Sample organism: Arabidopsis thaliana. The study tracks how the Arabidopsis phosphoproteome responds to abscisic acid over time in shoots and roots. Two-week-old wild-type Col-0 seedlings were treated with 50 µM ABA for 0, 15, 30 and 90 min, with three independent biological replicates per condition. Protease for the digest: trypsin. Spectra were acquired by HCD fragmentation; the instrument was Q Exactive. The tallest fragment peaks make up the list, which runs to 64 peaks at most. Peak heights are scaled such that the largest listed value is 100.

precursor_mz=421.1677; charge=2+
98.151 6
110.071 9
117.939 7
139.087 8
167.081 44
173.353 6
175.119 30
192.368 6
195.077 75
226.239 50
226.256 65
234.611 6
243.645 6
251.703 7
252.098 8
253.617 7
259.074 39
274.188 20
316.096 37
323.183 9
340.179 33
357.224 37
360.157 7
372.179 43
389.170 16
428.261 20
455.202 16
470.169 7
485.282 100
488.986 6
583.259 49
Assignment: [Gln->pyro-Glu]-QM[Oxidation]GAT[Phospho]VR (99%)
Chemical formula: C30H53N10O14PS
Theoretical neutral mass: 840.3201 Da
Precursor mass error: +0.9 ppm
Intensity explained: 64%
Bonds covered: 5 of 6
Neutral mass: 840.321 Da
Residues the ladder does not order: Q1-M2
Annotated peaks: {"y5-H3PO4": 485.282, "b2-CH4SO": 195.077, "y5": 583.259, "prec-H3PO4^2": 372.179, "b2": 259.074, "b3": 316.096, "y3-H3PO4": 357.224, "y1": 175.119, "y2": 274.188, "y4-H3PO4": 428.261, "prec-CH4SO^2": 389.170, "y3": 455.202, "b3-CH4SO": 252.098, "b5-H3PO4": 470.169}